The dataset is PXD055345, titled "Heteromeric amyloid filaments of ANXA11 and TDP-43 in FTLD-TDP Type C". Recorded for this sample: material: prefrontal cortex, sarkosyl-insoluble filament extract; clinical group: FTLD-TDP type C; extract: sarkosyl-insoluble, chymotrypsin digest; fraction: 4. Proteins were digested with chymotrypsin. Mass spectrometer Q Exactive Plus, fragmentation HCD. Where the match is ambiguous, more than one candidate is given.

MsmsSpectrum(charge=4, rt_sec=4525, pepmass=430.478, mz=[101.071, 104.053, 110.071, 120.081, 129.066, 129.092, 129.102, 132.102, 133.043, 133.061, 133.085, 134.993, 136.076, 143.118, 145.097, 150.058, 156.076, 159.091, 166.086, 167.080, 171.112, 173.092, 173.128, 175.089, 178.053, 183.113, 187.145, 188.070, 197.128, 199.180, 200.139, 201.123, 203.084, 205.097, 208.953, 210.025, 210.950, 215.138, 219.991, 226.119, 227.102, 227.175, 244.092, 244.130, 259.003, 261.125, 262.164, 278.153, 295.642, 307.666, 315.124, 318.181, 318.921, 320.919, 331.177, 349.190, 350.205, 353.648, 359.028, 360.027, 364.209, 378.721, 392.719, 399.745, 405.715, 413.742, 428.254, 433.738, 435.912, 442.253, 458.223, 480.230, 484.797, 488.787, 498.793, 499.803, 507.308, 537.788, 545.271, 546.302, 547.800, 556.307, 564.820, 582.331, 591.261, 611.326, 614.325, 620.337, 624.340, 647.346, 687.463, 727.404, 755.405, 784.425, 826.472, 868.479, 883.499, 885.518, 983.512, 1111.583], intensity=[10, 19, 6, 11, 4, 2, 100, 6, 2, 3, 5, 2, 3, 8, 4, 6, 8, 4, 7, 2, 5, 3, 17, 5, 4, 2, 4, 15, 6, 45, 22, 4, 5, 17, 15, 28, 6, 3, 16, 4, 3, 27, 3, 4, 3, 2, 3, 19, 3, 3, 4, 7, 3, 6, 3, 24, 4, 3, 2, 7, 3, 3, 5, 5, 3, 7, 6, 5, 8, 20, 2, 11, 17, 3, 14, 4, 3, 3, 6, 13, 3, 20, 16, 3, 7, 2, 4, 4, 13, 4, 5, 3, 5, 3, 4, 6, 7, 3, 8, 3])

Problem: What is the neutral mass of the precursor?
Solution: It is 1717.883 Da, since (m/z − 1.00728) × 4 gives that value.

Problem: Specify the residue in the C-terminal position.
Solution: Methionine, symbol M.

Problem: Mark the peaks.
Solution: imm Q at 101.071 | imm M at 104.053 | y_1 at 150.058 | b_2-H2O at 226.119 | b_2-NH3 at 227.102 | b_2 at 244.130 | y_2-NH3 at 261.125 | y_2 at 278.153 | b_5++ at 307.666 | y_3-H2O at 331.177 | y_3 at 349.190 | y_6-NH3++ at 353.648 | b_6++ at 364.209 | b_7++ at 413.742 | b_8-NH3++ at 433.738 | b_8++ at 442.253 | b_4 at 458.223 | y_4 at 480.230 | b_9++ at 498.793 | b_10-NH3++ at 547.800 | b_10++ at 556.307 | y_5-NH3 at 591.261 | b_11-H2O++ at 611.326 | b_5 at 614.325 | b_11++ at 620.337 | b_6 at 727.404 | b_7 at 826.472 | b_8 at 883.499

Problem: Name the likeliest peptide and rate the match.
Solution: KDVDRIVGLDQMAKM
Confidence: high

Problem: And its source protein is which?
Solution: Myosin-11 (MYH11, P35749), residues 620 to 634.

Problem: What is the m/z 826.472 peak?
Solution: m/z: 826.472 | Ion: b_7 | Description: the first 7 residues (KDVDRIV), charge 1+

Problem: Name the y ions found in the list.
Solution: y1, y2, y3 and y4.

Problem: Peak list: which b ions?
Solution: b2, b4, b5, b6, b7, b8, b9, b10 and b11.